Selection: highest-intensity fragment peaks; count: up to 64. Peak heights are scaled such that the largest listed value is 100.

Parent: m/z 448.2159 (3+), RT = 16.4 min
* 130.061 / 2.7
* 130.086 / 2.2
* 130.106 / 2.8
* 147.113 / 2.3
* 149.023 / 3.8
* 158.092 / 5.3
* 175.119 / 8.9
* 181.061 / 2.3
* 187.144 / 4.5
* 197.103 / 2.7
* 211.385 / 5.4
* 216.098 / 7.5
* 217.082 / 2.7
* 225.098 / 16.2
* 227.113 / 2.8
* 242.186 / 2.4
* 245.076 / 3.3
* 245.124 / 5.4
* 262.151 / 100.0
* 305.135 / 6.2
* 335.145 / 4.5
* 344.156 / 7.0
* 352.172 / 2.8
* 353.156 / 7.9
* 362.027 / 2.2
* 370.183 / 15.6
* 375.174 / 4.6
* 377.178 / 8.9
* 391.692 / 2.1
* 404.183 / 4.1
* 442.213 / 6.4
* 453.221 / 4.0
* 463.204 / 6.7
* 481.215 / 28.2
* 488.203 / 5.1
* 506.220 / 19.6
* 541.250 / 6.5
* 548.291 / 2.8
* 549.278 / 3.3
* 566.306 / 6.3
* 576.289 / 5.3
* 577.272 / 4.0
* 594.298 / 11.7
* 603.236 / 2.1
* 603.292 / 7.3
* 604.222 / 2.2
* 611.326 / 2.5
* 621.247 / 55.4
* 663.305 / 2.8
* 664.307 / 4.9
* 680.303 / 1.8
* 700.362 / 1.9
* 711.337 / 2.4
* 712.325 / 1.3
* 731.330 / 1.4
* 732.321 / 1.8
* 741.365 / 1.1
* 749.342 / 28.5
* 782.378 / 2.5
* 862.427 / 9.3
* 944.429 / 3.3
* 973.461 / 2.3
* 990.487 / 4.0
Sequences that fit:
* HSQQLKDEDSR 99%
Theoretical neutral mass: 1341.6273 Da
Precursor mass error: -1.1 ppm
Intensity explained: 80%
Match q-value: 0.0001
From protein: Proliferation marker protein Ki-67 (Mki67, E9PVX6)
Position in protein: 320-330
Measured neutral mass: 1341.626 Da
Ions assigned:
y1-NH3 158.092
y1 175.119
a2 197.103
int SQ 216.098
int DE-CO 217.082
b2 225.098
int LK 242.186
int DE 245.076
y2-NH3 245.124
y2 262.151
b3-H2O 335.145
int SQQ 344.156
b3 353.156
y6²⁺ 375.174
y3 377.178
precursor-H2O³⁺ 442.213
a4 453.221
b4-H2O 463.204
b4 481.215
y4 506.220
b9²⁺ 541.250
a5 566.306
b5-H2O 576.289
b5-NH3 577.272
b5 594.298
y5-H2O 603.236
y10²⁺ 603.292
y5-NH3 604.222
y5 621.247
y6-H2O 731.330
y6-NH3 732.321
y6 749.342
y7 862.427
y8-NH3 973.461
y8 990.487

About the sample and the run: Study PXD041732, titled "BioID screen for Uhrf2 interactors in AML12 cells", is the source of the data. The sample under study is from Mus musculus. Cells lysed in BioID buffer; biotinylated proteins captured on streptavidin Dynabeads, washed, on-bead trypsin digestion overnight; peptides in 3% acetonitrile/0.1% formic acid analysed by LC-MS/MS on a Q Exactive HF. For digestion, trypsin was used. Instrument for these spectra: Q Exactive HF.